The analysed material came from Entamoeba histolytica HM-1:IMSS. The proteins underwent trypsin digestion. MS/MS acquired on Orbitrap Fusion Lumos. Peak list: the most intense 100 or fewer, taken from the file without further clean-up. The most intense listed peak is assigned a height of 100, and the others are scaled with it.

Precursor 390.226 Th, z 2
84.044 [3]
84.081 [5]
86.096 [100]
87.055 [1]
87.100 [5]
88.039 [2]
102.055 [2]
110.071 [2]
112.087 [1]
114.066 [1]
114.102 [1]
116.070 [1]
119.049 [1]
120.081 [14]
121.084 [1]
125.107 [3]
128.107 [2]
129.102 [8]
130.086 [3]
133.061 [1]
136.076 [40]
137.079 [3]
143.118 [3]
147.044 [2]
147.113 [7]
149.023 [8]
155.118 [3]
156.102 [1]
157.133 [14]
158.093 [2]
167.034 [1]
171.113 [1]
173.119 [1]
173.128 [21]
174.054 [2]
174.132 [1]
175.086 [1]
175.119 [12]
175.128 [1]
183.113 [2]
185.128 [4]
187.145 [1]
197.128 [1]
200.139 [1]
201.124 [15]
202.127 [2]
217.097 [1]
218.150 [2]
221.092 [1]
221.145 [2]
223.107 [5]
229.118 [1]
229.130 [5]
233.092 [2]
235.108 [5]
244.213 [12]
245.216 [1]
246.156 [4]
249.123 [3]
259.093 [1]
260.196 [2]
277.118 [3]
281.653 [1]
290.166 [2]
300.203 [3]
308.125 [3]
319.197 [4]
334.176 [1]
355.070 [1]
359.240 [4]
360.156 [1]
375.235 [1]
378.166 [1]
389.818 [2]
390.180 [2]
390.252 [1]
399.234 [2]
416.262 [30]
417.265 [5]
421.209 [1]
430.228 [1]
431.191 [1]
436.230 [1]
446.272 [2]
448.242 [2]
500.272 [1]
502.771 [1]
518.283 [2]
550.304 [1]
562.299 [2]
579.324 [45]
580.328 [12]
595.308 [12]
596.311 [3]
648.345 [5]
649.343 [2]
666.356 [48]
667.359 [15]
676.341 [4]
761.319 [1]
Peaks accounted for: 175.12 = y1, 246.16 = y2, 359.24 = y3, 416.26 = y4, 579.32 = y5, 290.17 = y5++, 666.36 = y6, 201.12 = b2, 421.21 = b4, 158.09 = y1-NH3, 229.13 = y2-NH3, 399.23 = y4-NH3, 562.30 = y5-NH3, 281.65 = y5-NH3++, 648.35 = y6-H2O, 183.11 = b2-H2O, 173.13 = a2, 143.12 = int. GI-CO, 157.13 = int. IA-CO, 171.11 = int. GI, 185.13 = int. IA, 221.09 = int. YG, 308.13 = int. SYG, 334.18 = int. YGI, 86.10 = imm(L/I), 112.09 = imm(R-NH3), 136.08 = imm(Y), 87.10 = imm(L/I) isotope, 137.08 = imm(Y) isotope, 174.13 = a2 isotope, 202.13 = b2 isotope, 417.27 = y4 isotope, 580.33 = y5 isotope, 649.34 = y6-H2O isotope, 667.36 = y6 isotope
Potential peptides:
#1 LSYGIAR (confidence 99%)
PTMs: none | Chemical formula: C35H58N10O10 | Explained intensity: 71% | From protein: GH15-like domain-containing protein (EHI_044370, C4M784) | Protein positions: 562-568